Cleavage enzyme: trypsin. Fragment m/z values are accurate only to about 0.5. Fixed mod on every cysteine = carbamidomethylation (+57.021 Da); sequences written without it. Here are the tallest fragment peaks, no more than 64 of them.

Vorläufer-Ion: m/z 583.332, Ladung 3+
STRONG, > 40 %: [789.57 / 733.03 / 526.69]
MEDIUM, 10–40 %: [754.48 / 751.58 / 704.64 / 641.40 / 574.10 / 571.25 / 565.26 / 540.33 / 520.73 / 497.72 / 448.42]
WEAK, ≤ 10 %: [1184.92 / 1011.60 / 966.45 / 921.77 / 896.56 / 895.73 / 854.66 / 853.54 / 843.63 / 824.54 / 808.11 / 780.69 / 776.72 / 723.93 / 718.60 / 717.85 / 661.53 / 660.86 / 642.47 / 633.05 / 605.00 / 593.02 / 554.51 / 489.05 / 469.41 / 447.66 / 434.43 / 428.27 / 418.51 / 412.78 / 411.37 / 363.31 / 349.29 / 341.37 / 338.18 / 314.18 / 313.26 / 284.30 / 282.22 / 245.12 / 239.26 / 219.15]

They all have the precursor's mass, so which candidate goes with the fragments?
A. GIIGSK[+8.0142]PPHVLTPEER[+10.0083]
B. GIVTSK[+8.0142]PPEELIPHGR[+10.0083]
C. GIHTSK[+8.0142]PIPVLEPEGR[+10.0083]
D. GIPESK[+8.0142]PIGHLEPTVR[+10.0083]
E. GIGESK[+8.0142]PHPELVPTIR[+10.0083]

A, namely GIIGSK[+8.0142]PPHVLTPEER[+10.0083].

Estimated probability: 99%
Fragment assignments:
b3+: 284.30
y2+: 314.18
b5+: 428.27
b9++: 448.42
b10++: 497.72
y14+++: 526.69
y4+: 540.33
b11++: 554.51
y10++: 593.02
b12++: 605.00
y5+: 641.40
y5+ 13C: 642.47
y11++: 660.86
b7+: 661.53
y12++: 704.64
b14++: 717.85
y13-H2O++: 723.93
y13++: 733.03
y6+: 754.48
y14-H2O++: 780.69
y14++: 789.57
y7+: 853.54
y7+ 13C: 854.66
b9+: 895.73
b9+ 13C: 896.56